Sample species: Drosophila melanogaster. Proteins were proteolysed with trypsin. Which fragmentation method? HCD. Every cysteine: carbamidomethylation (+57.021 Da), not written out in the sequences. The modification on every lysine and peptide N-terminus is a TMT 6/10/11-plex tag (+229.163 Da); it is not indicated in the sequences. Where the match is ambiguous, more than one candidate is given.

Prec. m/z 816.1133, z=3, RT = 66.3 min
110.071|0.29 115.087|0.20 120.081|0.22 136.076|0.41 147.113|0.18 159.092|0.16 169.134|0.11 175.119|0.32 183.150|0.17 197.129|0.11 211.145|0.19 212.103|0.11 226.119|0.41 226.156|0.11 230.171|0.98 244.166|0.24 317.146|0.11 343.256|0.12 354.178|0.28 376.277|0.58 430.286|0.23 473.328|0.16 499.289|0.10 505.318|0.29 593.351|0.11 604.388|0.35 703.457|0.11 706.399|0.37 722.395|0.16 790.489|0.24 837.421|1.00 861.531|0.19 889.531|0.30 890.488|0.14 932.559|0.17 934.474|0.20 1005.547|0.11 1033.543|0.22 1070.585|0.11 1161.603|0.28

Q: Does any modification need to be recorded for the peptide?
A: No modifications to list.

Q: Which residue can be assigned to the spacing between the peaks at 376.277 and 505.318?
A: Difference 129.041, in line with glutamate (E) (residue mass 129.043).

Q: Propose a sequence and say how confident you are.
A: SIYEDPVQPQQAASVVEK [99%]

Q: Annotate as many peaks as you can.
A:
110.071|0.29[unknown] 115.087|0.20[unknown] 120.081|0.22[unknown] 136.076|0.41[immonium Y] 147.113|0.18[unknown] 159.092|0.16[unknown] 169.134|0.11[internal PV-CO] 175.119|0.32[unknown] 183.150|0.17[unknown] 197.129|0.11[internal PV] 211.145|0.19[unknown] 212.103|0.11[unknown] 226.119|0.41[internal QP] 226.156|0.11[unknown] 230.171|0.98[intact tag] 244.166|0.24[unknown] 317.146|0.11[unknown] 343.256|0.12[unknown] 354.178|0.28[internal QPQ] 376.277|0.58[y1] 430.286|0.23[b2] 473.328|0.16[unknown] 499.289|0.10[unknown] 505.318|0.29[y2] 593.351|0.11[b3] 604.388|0.35[y3] 703.457|0.11[y4] 706.399|0.37[unknown] 722.395|0.16[b4] 790.489|0.24[y5] 837.421|1.00[b5] 861.531|0.19[y6] 889.531|0.30[unknown] 890.488|0.14[unknown] 932.559|0.17[y7] 934.474|0.20[b6] 1005.547|0.11[a7] 1033.543|0.22[b7] 1070.585|0.11[unknown] 1161.603|0.28[b8]

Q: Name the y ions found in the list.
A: y1, y2, y3, y4, y5, y6 and y7.

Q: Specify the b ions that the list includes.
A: b2, b3, b4, b5, b6, b7 and b8.

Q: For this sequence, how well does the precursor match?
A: The error is +1.0 ppm relative to the theoretical m/z of 816.1125.

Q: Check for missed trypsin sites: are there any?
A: It has none.